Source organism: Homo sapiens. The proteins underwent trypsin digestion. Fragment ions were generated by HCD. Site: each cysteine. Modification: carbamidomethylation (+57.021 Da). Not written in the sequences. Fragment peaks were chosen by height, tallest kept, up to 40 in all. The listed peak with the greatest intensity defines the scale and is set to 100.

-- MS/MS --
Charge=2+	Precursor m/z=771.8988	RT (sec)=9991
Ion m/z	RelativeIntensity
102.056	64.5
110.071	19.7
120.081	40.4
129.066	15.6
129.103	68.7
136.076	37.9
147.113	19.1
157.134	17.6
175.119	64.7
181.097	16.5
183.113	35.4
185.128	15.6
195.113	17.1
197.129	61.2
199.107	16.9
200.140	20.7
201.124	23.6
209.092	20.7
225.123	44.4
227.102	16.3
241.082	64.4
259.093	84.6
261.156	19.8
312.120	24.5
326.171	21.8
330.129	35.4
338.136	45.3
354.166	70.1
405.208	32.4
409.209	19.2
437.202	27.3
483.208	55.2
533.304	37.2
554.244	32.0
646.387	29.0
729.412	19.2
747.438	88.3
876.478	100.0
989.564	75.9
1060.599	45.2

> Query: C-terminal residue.
The residue is arginine (R).

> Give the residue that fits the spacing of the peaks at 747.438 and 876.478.
The residue mass of glutamate (E) is 129.043, which matches the gap of 129.040.

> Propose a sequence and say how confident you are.
[-17.0265]-QLEEALETLKTER (0.90)

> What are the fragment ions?
imm(E) (102.056), internal-AL-CO (157.134), y1 (175.119), internal-AL (185.128), a2 (197.129), b2 (225.123), internal-EE-H2O (241.082), internal-EE (259.093), internal-EEA-H2O (312.120), a3 (326.171), internal-EEA (330.129), b3 (354.166), y3 (405.208), b4 (483.208), y4 (533.304), b5 (554.244), y5 (646.387), y6 (747.438), y7 (876.478), y8 (989.564), y9 (1060.599)

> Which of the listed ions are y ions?
y1, y3, y4, y5, y6, y7, y8 and y9.

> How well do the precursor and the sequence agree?
The m/z calculates to 771.9041, so the error is -6.9 ppm.

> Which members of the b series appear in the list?
b2, b3, b4 and b5.

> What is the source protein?
Protein bicaudal D homolog 2 (BICD2, Q8TD16), residues 239 to 251.